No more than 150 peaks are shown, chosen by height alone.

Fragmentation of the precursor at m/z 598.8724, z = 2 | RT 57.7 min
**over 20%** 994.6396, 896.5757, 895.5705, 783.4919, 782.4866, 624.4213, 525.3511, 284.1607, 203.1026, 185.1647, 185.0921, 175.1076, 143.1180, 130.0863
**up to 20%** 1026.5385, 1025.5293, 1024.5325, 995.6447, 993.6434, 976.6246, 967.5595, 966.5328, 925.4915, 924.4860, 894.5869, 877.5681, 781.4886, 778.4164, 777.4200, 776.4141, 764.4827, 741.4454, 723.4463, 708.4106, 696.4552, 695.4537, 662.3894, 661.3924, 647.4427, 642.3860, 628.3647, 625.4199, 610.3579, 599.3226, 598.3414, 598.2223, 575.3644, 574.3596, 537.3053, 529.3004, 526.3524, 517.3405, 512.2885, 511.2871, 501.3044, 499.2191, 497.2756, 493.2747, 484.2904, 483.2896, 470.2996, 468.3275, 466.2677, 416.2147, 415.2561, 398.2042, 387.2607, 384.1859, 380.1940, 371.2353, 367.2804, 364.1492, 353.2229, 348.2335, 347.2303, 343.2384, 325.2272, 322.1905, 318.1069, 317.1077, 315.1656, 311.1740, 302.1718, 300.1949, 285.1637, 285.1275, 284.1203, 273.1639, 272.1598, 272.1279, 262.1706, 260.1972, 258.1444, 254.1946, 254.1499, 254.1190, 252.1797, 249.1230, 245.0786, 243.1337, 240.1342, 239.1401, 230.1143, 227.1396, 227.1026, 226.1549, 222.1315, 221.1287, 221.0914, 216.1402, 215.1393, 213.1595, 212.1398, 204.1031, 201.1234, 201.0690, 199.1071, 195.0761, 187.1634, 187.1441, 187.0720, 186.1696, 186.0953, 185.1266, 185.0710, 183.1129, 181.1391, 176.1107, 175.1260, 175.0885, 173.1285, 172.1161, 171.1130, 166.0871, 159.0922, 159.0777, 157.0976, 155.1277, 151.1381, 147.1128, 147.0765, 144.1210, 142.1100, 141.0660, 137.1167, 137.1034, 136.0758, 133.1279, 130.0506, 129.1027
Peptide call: TTVISAVGTIVK[+8.0142] (almost certain, 99%)
Mods: a heavy SILAC label on K12
Monoisotopic mass: 1195.7267 Da
Bond coverage: 10 of 11
Species: Homo sapiens
Measured neutral mass: 1195.730 Da
Stretches of unproven order: none
Peak identities: 782.4866: y8+; 284.1607: b3-H2O+; 895.5705: y9+; 185.0921: b2-H2O+; 203.1026: b2+; 143.1180: AV-CO internal; 175.1076: a2+; 994.6396: y10+; 783.4919: y8+ M+1; 185.1647: VI-CO internal; 525.3511: y5+; 896.5757: y9+ M+1; 624.4213: y6+; 187.1441: TI-CO internal; 695.4537: y7+; 302.1718: b3+; 173.1285: TV-CO internal; 171.1130: AV internal; 215.1393: TI internal; 201.1234: TV internal; 157.0976: VG internal; 254.1499: ISA-H2O internal; 995.6447: y10+ M+1; 285.1637: b3-H2O+ M+1; 254.1946: y2+; 272.1598: ISA internal; 155.1277: y1+; 240.1342: SAV-H2O internal; 213.1595: VI internal; 159.0777: SA internal; 258.1444: SAV internal; 468.3275: y4+; 129.1027: VG-CO internal; 367.2804: y3+; 764.4827: y8-H2O+; 696.4552: y7+ M+1; 186.0953: b2-H2O+ M+1; 137.1167: y1-H2O+; 144.1210: AV-CO internal M+1; 877.5681: y9-H2O+; 315.1656: SAVG internal; 526.3524: y5+ M+1; 625.4199: y6+ M+1; 176.1107: a2+ M+1; 387.2607: a4+; 415.2561: b4+; 273.1639: ISA internal M+1; 141.0660: SA-H2O internal; 172.1161: AV internal M+1; 183.1129: TV-H2O internal; 976.6246: y10-H2O+; 186.1696: VI-CO internal M+1; 216.1402: TI internal M+1

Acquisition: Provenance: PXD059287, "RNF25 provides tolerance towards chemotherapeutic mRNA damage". Sample origin: Homo sapiens. Sample details: strain: HAP1; material: cells; dose: 5 µM; time: 4 hours; extract: diGly (ubiquitin remnant) peptide enrichment. For digestion, trypsin was used. MS/MS on Q Exactive Plus, fragmentation by HCD.